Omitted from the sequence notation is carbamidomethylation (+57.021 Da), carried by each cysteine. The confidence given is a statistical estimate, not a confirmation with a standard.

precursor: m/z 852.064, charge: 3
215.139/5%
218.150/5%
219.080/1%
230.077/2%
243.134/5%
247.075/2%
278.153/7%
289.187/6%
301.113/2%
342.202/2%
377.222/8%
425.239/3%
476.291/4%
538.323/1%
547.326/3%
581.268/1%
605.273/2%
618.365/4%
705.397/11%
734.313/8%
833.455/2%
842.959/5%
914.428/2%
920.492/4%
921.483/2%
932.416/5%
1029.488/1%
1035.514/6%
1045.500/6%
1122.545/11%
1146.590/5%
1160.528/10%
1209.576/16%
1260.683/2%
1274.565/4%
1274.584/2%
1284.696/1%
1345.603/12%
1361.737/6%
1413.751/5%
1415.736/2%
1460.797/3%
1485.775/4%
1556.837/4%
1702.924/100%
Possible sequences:
1) MDTTREPTLDNASSDSQSAAVVMK - 0.99
Chemical formula: C102H172N30O42S2; Theoretical neutral mass: 2553.1687 Da; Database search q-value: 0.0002; From protein: ABC efflux transporter, ATP-binding protein (NVIE_028580, A0A060HVQ3); Protein positions: 1-24; Taxon: Nitrososphaera viennensis
Ions assigned: y2 = 278.153, y3 = 377.222, y4 = 476.291, y5 = 547.326, y6 = 618.365, y7 = 705.397, y8 = 833.455, y9 = 920.492, y10 = 1035.514, y11 = 1122.545, y12 = 1209.576, b2 = 247.075, b5 = 605.273, b6 = 734.313, b8 = 932.416, b9 = 1045.500, b10 = 1160.528, b11 = 1274.565, b12 = 1345.603, a2 = 219.080, internal TL = 215.139, internal DN = 230.077, internal DNA = 301.113

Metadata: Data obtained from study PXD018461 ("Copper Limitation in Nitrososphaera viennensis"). The sample analysed here came from Nitrososphaera viennensis EN76. Experimental condition: strain: EN76; material: cells; treatment: copper limitation (TETA chelator); time: 13 days; extract: TRIzol protein extract. Proteolytic enzyme: trypsin. The measurements were made on Q Exactive Plus. Processing: isotope clusters collapsed and converted to charge 1; other peaks left as measured.